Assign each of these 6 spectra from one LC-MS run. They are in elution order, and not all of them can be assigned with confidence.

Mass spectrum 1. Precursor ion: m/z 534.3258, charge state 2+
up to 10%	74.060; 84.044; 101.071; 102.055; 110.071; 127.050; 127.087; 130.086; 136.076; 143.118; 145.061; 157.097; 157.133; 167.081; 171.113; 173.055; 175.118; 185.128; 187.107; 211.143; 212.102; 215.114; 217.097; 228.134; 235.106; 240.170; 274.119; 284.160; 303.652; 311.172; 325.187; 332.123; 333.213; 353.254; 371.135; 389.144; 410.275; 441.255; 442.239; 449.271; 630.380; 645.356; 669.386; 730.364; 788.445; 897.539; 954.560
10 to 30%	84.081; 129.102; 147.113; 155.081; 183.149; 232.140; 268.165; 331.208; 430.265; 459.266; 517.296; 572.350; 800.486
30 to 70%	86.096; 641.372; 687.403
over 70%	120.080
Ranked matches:
#1 IGPLGLSPK[Carboxymethyl]K, 75%
Annotated peaks: 84.08 = imm. K-17; 86.10 = imm. L/I; 129.10 = y1-18; 130.09 = y1-17; 143.12 = a2; 147.11 = y1; 171.11 = b2; 240.17 = a3; 268.17 = b3; 325.19 = internal GPLG; 333.21 = y2; 430.27 = y3; 449.27 = y8^2; 517.30 = y4; 630.38 = y5; 669.39 = y6-18; 687.40 = y6; 800.49 = y7; 897.54 = y8; 954.56 = y9

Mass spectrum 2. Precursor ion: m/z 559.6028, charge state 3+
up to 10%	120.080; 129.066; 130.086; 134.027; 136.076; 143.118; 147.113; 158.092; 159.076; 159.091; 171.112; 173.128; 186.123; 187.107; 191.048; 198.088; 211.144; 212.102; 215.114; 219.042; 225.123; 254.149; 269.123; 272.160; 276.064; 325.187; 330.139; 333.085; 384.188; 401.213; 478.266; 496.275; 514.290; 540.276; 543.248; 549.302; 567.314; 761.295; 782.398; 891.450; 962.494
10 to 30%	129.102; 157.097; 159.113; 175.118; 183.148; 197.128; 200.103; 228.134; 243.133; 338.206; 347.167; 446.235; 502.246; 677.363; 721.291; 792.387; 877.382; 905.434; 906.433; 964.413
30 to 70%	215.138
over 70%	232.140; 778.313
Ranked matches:
#1 EILGTAQSVGC[Carbamidomethyl]N[Deamidated]VDGR, 99%
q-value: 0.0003 | Taxon: Homo sapiens
Annotated peaks: 129.10 = internal VG-28; 143.12 = internal LG-28; 157.10 = internal VG; 158.09 = y1-17; 159.08 = internal GT; 159.11 = internal SV-28; 171.11 = internal LG; 175.12 = y1; 187.11 = internal SV; 200.10 = internal AQ; 215.11 = y2-17; 215.14 = a2; 225.12 = b2-18; 232.14 = y2; 243.13 = b2; 254.15 = internal LGT-18; 272.16 = internal LGT; 276.06 = internal C[Carbamidomethyl]N[Deamidated]; 330.14 = y3-17; 333.09 = internal GC[Carbamidomethyl]N[Deamidated]; 338.21 = b3-18; 347.17 = y3; 446.24 = y4; 496.28 = b5-18; 514.29 = b5; 543.25 = y5-18; 567.31 = b6-18; 721.29 = y6; 778.31 = y7; 782.40 = b8-18; 877.38 = y8; 964.41 = y9

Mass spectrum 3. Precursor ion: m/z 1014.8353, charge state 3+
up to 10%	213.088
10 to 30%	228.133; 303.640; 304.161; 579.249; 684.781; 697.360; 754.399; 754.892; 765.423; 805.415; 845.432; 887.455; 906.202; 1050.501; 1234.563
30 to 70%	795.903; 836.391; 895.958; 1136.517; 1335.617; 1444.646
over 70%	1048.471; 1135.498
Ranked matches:
#1 LK[Carboxymethyl]TNHIGHTGYLNTVTVSPDGSLC[Carbamidomethyl]ASGGK, 35%
Annotated peaks: 213.09 = internal PD; 228.13 = internal LN; 579.25 = y6; 697.36 = b12^2; 754.40 = b13^2; 765.42 = b6; 795.90 = b14-18^2; 805.42 = b7-17; 836.39 = y9; 845.43 = b15-18^2; 895.96 = b16-18^2; 1048.47 = y11; 1135.50 = y12; 1234.56 = y13; 1335.62 = y14

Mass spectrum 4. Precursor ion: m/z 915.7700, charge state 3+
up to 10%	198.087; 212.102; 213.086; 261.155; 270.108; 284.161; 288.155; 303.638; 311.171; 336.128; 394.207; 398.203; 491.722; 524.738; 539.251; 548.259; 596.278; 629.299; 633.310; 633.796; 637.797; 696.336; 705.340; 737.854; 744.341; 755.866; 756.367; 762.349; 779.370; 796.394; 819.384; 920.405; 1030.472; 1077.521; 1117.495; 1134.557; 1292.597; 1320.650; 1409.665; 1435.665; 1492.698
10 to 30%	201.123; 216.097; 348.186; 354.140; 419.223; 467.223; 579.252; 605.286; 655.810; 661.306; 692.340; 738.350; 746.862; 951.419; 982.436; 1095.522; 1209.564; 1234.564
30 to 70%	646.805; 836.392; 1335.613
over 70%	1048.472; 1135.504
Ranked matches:
#1 TNHIGH[Oxidation]TGYVNTVTVSPDGSLC[Carbamidomethyl]ASGGK, 35%
#2 TNH[Oxidation]IGHTGYVNTVTVSPDGSLC[Carbamidomethyl]ASGGK, 25%
Positional isomers that this scan does not fully resolve.
Annotated peaks under the best match: 198.09 = b2-18; 201.12 = internal TV; 213.09 = internal PD; 216.10 = b2; 261.16 = y3; 270.11 = internal PDG; 284.16 = internal VSP; 288.16 = internal TVS; 336.13 = b3-17; 348.19 = y4; 419.22 = y5; 524.74 = y11^2; 579.25 = y6; 692.34 = y7; 756.37 = b14^2; 762.35 = y8-17; 779.37 = y8; 836.39 = y9; 951.42 = y10; 1048.47 = y11; 1117.50 = y12-18; 1135.50 = y12; 1234.56 = y13; 1335.61 = y14

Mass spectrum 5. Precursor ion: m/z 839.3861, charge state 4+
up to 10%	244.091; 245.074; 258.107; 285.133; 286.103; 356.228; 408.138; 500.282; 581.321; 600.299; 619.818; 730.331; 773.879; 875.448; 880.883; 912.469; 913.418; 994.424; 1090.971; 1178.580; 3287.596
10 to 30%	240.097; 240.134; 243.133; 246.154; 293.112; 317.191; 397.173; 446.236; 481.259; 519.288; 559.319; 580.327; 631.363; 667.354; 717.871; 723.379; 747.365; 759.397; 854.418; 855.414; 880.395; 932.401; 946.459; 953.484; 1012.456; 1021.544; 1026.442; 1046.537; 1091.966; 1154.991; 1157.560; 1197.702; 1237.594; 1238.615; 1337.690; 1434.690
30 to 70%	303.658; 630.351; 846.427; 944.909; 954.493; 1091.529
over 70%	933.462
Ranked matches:
#1 AK[Carbamidomethyl]VDEFPLC[Carbamidomethyl]GHM[Oxidation]VSDEYEQLSSEALEAAR, 70%
Annotated peaks: 240.10 = internal EQ-18; 240.13 = b2-17; 243.13 = internal LE; 245.07 = internal DE; 246.15 = y2; 258.11 = internal EQ; 293.11 = internal EY; 317.19 = y3; 356.23 = b3; 408.14 = internal DEY; 446.24 = y4; 559.32 = y5; 600.30 = b5; 630.35 = y6; 730.33 = b6-17; 747.37 = b6; 759.40 = y7; 846.43 = y8; 880.40 = b15^2; 933.46 = y9; 944.91 = b16^2; 1026.44 = b17^2; 1046.54 = y10; 1090.97 = b18^2; 1154.99 = b19^2; 1157.56 = y11-17

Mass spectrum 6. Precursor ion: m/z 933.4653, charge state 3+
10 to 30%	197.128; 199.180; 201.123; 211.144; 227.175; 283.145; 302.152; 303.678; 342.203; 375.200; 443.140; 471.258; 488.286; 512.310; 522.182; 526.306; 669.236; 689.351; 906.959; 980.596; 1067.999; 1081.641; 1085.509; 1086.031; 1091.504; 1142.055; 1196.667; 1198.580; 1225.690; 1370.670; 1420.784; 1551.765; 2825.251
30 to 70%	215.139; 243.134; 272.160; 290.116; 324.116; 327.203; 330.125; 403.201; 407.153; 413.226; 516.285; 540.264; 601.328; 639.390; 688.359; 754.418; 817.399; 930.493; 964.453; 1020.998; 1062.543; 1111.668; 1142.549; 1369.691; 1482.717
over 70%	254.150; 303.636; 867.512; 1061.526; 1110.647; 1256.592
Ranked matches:
#1 ITGMLLEIDNSELLYM[Dioxidation]LESPESLR, 30%
Annotated peaks: 197.13 = b2-18; 215.14 = b2; 254.15 = b3-18; 272.16 = b3; 290.12 = internal TGM; 302.15 = internal GML; 403.20 = b4; 488.29 = a5; 516.29 = b5; 601.33 = y5; 688.36 = y6; 817.40 = y7; 930.49 = y8; 964.45 = y16^2; 1021.00 = y17^2; 1085.51 = y18^2; 1142.06 = y19^2; 1142.55 = y19^2 iso1; 1198.58 = y20^2; 1256.59 = y10; 1369.69 = y11

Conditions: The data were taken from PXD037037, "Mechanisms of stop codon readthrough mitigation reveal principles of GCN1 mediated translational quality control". Species listed for the study: Caenorhabditis elegans and Homo sapiens. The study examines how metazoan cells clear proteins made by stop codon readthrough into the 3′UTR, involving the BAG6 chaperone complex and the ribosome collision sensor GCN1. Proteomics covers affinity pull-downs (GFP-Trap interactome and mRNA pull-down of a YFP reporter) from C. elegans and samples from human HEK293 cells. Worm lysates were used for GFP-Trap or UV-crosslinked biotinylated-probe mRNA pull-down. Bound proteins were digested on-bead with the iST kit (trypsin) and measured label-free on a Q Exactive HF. The proteins had been digested by trypsin. Fragmentation by HCD; spectra measured on Q Exactive HF.